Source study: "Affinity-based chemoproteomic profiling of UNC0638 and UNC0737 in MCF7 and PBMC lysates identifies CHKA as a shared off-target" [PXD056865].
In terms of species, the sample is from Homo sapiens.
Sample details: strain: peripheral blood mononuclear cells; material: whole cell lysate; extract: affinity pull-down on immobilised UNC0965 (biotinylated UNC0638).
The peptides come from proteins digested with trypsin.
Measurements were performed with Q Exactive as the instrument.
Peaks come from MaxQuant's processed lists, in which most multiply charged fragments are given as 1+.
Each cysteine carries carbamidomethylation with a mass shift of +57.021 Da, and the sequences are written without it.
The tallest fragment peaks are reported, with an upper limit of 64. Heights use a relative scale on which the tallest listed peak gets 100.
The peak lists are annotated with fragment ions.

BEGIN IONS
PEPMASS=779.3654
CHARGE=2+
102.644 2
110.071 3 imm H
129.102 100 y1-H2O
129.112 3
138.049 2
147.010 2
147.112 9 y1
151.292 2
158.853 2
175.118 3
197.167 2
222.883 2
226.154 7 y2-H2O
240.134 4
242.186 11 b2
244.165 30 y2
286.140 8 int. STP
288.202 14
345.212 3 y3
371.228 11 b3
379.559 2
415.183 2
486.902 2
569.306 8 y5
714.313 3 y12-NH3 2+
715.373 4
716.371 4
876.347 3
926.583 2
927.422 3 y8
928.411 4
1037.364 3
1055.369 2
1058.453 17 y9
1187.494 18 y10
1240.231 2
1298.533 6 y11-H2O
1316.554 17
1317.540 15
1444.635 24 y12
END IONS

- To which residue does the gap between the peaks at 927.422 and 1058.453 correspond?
  The gap comes to 131.031. The residue that fits is methionine (M), residue mass 131.040.

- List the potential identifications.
  IKEEMNEDHSTPK - 0.99